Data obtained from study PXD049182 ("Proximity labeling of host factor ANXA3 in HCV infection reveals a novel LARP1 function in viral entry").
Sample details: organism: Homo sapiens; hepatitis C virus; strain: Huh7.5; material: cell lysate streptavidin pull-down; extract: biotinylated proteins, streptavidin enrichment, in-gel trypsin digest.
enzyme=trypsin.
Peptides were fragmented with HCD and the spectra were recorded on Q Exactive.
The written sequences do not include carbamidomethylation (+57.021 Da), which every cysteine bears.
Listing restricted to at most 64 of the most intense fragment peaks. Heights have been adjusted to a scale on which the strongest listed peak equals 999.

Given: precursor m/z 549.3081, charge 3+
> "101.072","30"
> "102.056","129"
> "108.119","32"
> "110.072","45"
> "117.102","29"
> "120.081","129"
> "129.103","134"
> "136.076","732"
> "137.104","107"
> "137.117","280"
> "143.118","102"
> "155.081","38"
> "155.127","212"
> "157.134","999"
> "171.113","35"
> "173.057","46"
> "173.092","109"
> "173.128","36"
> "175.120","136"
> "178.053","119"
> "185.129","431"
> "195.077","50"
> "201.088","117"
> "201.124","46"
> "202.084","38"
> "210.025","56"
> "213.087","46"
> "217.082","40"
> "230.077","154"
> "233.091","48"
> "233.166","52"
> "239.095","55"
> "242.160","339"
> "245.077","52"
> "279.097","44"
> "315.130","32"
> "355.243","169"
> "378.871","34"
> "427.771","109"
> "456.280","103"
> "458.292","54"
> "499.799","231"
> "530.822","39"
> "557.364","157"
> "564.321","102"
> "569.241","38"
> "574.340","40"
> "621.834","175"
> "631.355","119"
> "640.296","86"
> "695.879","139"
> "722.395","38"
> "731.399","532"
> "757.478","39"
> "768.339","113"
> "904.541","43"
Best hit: ALAENSGVK[Label:13C(6)15N(2)]ANEVISK[Label:13C(6)15N(2)] 0.99
Theoretical neutral mass: 1644.9017 Da | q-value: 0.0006 | Protein: T-complex protein 1 subunit theta (CCT8, P50990) | Location: 451-466 | Order not shown by the fragments: A1-L2, G7-V8, K9-V13
Fragment ions:
| m/z | ion |
|---|---|
| 102.056 | imm(E) |
| 137.117 | y1-H2O |
| 155.127 | y1 |
| 157.134 | a2 |
| 173.092 | internal-AE-CO |
| 173.128 | internal-IS-CO |
| 185.129 | b2 |
| 201.088 | internal-AE |
| 201.124 | internal-IS |
| 202.084 | internal-NS |
| 242.160 | y2 |
| 315.130 | internal-AEN |
| 355.243 | y3 |
| 530.822 | y10++ |
| 574.340 | y11++ |
| 631.355 | y12++ |
| 695.879 | y13++ |
| 722.395 | y14-H2O++ |
| 731.399 | y14++ |
| 904.541 | y8 |